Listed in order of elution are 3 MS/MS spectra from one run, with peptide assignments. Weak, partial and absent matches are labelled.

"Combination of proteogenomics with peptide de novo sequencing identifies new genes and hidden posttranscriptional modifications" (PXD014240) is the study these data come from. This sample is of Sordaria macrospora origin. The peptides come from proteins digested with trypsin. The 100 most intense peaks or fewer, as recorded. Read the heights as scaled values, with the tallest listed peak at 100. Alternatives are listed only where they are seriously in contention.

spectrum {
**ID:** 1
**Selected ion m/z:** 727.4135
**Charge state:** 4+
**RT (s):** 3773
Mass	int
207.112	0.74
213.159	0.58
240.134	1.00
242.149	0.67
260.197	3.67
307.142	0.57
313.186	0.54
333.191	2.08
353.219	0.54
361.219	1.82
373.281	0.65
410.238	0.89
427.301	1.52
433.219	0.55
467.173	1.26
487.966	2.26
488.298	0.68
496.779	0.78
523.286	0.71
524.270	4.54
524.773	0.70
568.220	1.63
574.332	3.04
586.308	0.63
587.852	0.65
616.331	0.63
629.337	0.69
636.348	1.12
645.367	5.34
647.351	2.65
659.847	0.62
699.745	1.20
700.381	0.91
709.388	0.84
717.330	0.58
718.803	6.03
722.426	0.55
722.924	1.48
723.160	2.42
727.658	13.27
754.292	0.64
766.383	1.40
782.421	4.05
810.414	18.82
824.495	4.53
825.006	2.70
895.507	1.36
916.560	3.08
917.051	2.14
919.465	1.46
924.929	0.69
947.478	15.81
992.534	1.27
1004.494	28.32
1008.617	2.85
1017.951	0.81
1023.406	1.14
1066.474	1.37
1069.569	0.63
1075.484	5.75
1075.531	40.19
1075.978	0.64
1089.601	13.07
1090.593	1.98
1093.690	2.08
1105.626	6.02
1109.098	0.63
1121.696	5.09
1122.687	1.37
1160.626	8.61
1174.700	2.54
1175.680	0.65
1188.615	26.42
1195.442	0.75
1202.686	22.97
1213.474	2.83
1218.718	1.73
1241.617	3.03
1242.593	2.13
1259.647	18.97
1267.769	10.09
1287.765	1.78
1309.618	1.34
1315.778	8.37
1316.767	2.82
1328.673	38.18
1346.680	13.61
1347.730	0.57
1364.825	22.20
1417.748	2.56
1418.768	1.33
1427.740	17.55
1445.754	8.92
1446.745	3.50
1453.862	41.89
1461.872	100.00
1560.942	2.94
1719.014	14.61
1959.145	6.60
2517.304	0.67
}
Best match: RFELTYHGALASVPPPSTRPLTAALIK
ID confidence: 90%
Modifications: none
Theoretical neutral mass: 2905.6178 Da
Mass error: +2.4 ppm
From protein: D-3-phosphoglycerate dehydrogenase (SMACR_03452, A0A8S8ZXM4)
Stretches of unproven order: R1-E3, L4-T5, P16-A24, I26-K27
Fragment annotation:
242.15: internal GAL
260.20: y(2)
313.19: internal GALA
373.28: y(3)
433.22: b(3)
487.97: y(14)^3
488.30: y(14)^3 iso1
629.34: b(5)-18
636.35: internal PPPSTR
647.35: b(5)
699.75: y(21)^3
722.43: y(14)-18^2
722.92: y(14)-17^2
723.16: p-17^4
782.42: a(6)
810.41: b(6)
824.50: y(16)^2
916.56: y(18)^2
947.48: b(7)
1004.49: b(8)
1075.53: b(9)
1160.63: a(10)
1188.62: b(10)
1259.65: b(11)
1267.77: y(12)
1328.67: b(12)-18
1346.68: b(12)
1364.83: y(13)
1427.74: b(13)-18
1445.75: b(13)
1446.75: b(13) iso1
1461.87: y(14)
1560.94: y(15)
1719.01: y(17)
2517.30: b(24)-17

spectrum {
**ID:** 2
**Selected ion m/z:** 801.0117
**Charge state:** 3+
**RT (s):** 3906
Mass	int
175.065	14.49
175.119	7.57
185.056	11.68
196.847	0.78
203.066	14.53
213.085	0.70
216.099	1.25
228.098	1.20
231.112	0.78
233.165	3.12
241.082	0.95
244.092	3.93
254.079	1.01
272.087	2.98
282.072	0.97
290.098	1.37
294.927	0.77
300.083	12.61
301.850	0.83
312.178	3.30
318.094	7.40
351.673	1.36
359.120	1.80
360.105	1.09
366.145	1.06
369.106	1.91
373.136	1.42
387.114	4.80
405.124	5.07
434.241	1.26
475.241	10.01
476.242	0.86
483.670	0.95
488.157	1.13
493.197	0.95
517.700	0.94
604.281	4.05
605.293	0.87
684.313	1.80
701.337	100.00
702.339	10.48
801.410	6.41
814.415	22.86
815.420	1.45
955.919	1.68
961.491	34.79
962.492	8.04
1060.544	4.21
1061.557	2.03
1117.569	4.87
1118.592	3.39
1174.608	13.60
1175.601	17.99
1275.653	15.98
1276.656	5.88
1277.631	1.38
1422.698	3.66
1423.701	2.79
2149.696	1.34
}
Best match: DSDSSDDQEFTGGVFLPEYHR
ID confidence: 99%
Modifications: none
Theoretical neutral mass: 2400.0142 Da
Mass error: -0.4 ppm
From protein: GB1/RHD3-type G domain-containing protein (SEY1, A0A8S8ZF01)
Stretches of unproven order: D1-S2, S5-E9
Fragment annotation:
175.12: y(1)
185.06: b(2)-18
203.07: b(2)
216.10: internal TGG
244.09: internal DQ
290.10: a(3)
300.08: b(3)-18
312.18: y(2)
318.09: b(3)
359.12: internal DDQ
373.14: internal DQE
387.11: b(4)-18
405.12: b(4)
475.24: y(3)
476.24: y(3) iso1
604.28: y(4)
684.31: y(5)-17
701.34: y(5)
702.34: y(5) iso1
814.42: y(6)
815.42: y(6) iso1
961.49: y(7)
962.49: y(7) iso1
1060.54: y(8)
1117.57: y(9)
1174.61: y(10)
1175.60: y(10) iso1
1275.65: y(11)
1276.66: y(11) iso1
1422.70: y(12)
1423.70: y(12) iso1

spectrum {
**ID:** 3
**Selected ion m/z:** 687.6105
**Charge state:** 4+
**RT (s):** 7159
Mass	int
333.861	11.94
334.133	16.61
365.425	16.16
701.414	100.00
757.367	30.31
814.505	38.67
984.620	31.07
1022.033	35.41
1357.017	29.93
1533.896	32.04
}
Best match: SAEIQEVVFDDVIASC[Carbamidomethyl]GLLGGLDVIK
ID confidence: 60%
Fragment annotation:
701.41: y(7)
757.37: b(7)
814.51: y(8)
984.62: y(10)